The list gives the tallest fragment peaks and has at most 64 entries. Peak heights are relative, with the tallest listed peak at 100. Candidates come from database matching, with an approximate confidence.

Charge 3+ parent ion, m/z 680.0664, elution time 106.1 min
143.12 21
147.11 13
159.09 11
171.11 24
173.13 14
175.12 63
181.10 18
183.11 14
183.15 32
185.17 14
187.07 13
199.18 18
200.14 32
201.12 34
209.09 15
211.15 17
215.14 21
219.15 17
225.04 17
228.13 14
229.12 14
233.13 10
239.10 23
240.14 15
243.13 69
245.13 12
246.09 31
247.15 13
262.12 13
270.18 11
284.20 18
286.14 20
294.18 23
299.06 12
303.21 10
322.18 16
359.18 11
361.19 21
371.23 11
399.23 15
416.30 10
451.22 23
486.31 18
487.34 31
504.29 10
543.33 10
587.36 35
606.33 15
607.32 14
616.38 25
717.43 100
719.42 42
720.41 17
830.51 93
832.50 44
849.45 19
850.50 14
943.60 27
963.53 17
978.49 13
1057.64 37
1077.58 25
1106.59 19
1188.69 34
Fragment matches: 175.12 [y1 +R]; 303.21 [y2 +K]; 416.30 [y3 +I]; 487.34 [y4 +A]; 616.38 [y5 +E]; 717.43 [y6 +T]; 830.51 [y7 +L]; 943.60 [y8 +I]; 1057.64 [y9 +N]; 1188.69 [y10 +M]; 200.14 [y3-NH3^2]; 209.09 [b2-NH3]; 322.18 [b3-NH3]; 451.22 [b4-NH3]; 606.33 [b6-H2O]; 607.32 [b6-NH3]; 719.42 [b7-H2O]; 832.50 [b8-H2O]; 963.53 [b9-H2O]; 1077.58 [b10-H2O]; 143.12 [internal GL-CO]; 171.11 [internal GL]; 183.15 [internal PL-CO]; 201.12 [internal EV-CO]; 211.15 [internal PL]; 215.14 [internal LT]; 228.13 [internal NI]; 229.12 [internal EV]; 243.13 [internal LE]; 245.13 [internal IM]; 246.09 [internal MN]; 270.18 [internal VGL]; 284.20 [internal GLI]; 286.14 [internal EVG]; 359.18 [internal IMN]; 399.23 [internal LEVG]
Interpretation: QPLEVGLIMNILTEAIKR
Posterior probability: 99%
Mods: none | Formula: C91H160N24O26S | Bonds covered: 10 of 17 | Protein's organism: Kuenenia stuttgartiensis | Neutral mass: 2037.177 Da

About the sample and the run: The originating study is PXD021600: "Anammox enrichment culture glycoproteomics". Species in the dataset: Candidatus Kuenenia stuttgartensis and Candidatus Brocadia sapporoensis. Sample conditions: material: enrichment culture biomass. Enzyme: trypsin. The measurements used Q Exactive as the mass spectrometer and HCD for fragmentation.